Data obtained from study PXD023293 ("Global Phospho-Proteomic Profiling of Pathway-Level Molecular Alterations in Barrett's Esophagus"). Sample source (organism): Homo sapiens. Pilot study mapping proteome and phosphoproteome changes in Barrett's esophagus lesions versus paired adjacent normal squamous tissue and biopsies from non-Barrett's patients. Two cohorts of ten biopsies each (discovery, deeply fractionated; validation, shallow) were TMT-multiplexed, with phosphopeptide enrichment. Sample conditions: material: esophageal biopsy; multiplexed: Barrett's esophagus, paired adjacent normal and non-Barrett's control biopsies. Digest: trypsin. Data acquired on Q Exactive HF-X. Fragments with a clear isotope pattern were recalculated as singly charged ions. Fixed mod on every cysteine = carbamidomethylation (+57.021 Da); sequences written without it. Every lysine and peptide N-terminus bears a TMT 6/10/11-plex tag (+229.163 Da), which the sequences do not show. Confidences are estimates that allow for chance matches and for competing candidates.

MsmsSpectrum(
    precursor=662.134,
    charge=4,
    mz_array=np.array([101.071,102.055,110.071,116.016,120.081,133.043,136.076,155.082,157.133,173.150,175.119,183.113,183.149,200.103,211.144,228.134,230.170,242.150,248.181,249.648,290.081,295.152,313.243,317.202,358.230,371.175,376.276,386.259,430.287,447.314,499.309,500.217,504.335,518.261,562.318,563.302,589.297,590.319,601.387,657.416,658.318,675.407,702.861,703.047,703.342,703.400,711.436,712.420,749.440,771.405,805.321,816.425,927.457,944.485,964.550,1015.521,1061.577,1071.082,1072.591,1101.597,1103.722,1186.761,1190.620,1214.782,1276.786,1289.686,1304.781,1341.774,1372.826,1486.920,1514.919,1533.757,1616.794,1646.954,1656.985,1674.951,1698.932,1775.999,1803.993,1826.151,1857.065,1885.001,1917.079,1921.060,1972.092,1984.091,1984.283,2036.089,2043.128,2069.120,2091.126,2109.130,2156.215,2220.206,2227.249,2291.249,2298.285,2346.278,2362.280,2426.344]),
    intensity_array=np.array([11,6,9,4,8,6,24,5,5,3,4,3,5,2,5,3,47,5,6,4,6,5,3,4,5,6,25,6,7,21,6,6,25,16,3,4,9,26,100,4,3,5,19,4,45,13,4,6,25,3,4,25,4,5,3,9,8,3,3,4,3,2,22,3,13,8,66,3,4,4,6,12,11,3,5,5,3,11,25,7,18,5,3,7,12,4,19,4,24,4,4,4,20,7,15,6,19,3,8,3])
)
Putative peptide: SLCIPFKPLCELQPGAK
Posterior probability: 99%
Calculated mass: 2644.5053 Da; Matched intensity: 44%; Bond coverage: 13 of 16; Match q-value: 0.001; Taxon: Homo sapiens; Measured neutral mass: 2644.507 Da
Annotation: 101.07 -> Q immonium, 102.06 -> E immonium, 120.08 -> F immonium, 133.04 -> C(cam) immonium, 230.17 -> intact tag, 317.20 -> b1, 371.18 -> internal CIP, 376.28 -> y1, 430.29 -> b2, 447.31 -> y2, 500.22 -> internal PLCE, 504.34 -> y3, 562.32 -> a3, 590.32 -> b3, 601.39 -> y4, 675.41 -> a4, 703.40 -> b4, 712.42 -> y5-17, 1276.79 -> a7, 1304.78 -> b7, 1486.92 -> a9, 1514.92 -> b9, 1646.95 -> a10, 1674.95 -> b10, 1776.00 -> a11, 1803.99 -> b11, 1917.08 -> b12